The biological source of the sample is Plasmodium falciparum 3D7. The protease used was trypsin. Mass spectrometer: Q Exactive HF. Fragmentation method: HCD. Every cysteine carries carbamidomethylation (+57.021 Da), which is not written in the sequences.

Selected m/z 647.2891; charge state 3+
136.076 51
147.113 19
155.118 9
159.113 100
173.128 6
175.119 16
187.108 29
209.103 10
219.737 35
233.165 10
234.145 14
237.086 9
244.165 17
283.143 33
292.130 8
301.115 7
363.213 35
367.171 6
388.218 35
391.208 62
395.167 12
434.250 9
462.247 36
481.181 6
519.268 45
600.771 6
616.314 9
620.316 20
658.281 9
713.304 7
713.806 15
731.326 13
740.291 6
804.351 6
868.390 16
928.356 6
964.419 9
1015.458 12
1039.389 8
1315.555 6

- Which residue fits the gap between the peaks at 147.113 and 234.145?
  Spacing 87.032 -> serine (S), residue mass 87.032.

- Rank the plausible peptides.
  SVFYQDGQFHDNNPGSK, almost certain, 99%

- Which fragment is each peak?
  136.08 is imm(Y), 147.11 is y1, 159.11 is a2, 187.11 is b2, 234.15 is y2, 292.13 is int. YQ, 301.12 is int. QDG, 388.22 is y4, 481.18 is int. HDNN, 600.77 is y11²⁺, 658.28 is y12²⁺, 713.30 is y13-H2O²⁺, 713.81 is y13-NH3²⁺, 731.33 is y7, 868.39 is y8, 1015.46 is y9, 1315.56 is y12

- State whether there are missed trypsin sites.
  There are none.

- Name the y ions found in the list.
  y1, y2, y4, y7, y8, y9, y11 and y12.

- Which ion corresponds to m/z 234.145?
  m/z 234.145 is identified as y2, representing the last 2 residues (SK), charge 1+.